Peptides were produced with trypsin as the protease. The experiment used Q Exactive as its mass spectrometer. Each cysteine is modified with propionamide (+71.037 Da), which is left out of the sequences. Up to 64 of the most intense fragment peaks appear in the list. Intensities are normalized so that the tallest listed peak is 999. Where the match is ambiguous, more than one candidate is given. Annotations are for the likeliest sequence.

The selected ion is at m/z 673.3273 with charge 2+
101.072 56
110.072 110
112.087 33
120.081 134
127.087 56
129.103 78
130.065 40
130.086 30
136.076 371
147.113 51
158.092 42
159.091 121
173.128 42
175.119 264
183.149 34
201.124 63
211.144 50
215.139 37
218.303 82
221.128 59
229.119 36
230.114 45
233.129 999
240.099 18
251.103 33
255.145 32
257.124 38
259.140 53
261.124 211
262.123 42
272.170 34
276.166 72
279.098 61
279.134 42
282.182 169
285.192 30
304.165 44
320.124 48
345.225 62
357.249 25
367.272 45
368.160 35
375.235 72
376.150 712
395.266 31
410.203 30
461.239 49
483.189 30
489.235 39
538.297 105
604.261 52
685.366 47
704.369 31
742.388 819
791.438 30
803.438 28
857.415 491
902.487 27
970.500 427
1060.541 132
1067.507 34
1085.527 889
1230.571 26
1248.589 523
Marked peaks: 175.12 y1 +R, 276.17 y2 +T, 375.24 y3 +V, 538.30 y4 +Y, 685.37 y5 +F, 742.39 y6 +G, 857.42 y7 +D, 970.50 y8 +L, 1085.53 y9 +D, 1248.59 y10 +Y, 261.12 b2 +PY, 376.15 b3 +D, 489.24 b4 +L, 604.26 b5 +D, 158.09 y1-NH3, 259.14 y2-NH3, 1067.51 y9-H2O, 1230.57 y10-H2O, 233.13 a2, 461.24 a4, 173.13 VT-CO internal, 201.12 VT internal, 229.12 DL internal, 251.10 YD-CO internal, 279.10 YD internal, 320.12 DGF internal, 368.16 GFY internal, 483.19 DGFY internal, 112.09 Imm-R-NH3, 120.08 Imm-F, 136.08 Imm-Y
Possible peptides:
#1 PYDLDGFYVTR, probability 0.99
Mods: none | Mass error: +3.7 ppm | Intensity explained: 80% | Backbone bonds with an ion: 10 of 10 | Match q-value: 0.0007